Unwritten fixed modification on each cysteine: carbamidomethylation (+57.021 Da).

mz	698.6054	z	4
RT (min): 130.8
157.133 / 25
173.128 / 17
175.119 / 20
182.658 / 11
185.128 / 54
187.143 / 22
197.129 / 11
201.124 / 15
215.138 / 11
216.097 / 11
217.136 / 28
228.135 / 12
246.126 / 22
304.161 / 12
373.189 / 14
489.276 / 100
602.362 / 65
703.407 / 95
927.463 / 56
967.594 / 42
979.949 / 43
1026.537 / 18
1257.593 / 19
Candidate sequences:
- IALSEGQEQDHHFPVEGTLTLSQVR 0.60
Observed mass: 2790.392 Da
Assignments:
- a_2, 157.133
- internal LS-CO, 173.128
- y_1, 175.119
- b_2, 185.128
- internal TL-CO, 187.143
- internal PV, 197.129
- internal LS, 201.124
- internal TL, 215.138
- internal SQ, 216.097
- internal QV, 228.135
- y_4, 489.276
- y_5, 602.362
- y_6, 703.407
- b_18-NH3++, 979.949

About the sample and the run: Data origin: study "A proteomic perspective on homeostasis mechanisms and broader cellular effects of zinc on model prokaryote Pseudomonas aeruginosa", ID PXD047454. The biological source of the sample is Pseudomonas aeruginosa PAO1. Proteomic study of how zinc availability affects Pseudomonas aeruginosa, comparing cultures grown in M9 minimal medium with or without 14.2 µM added Zn2+. Strain MPAO1 and a cntM knockout unable to make the zinc-complexing metabolite pseudopaline were used, with biological triplicates analysed by both DDA and DIA. Sample details: material: cells; medium: M9 minimal medium; time: 16 h (mid-log phase). The proteins were cleaved with trypsin. Instrument of acquisition: Q Exactive.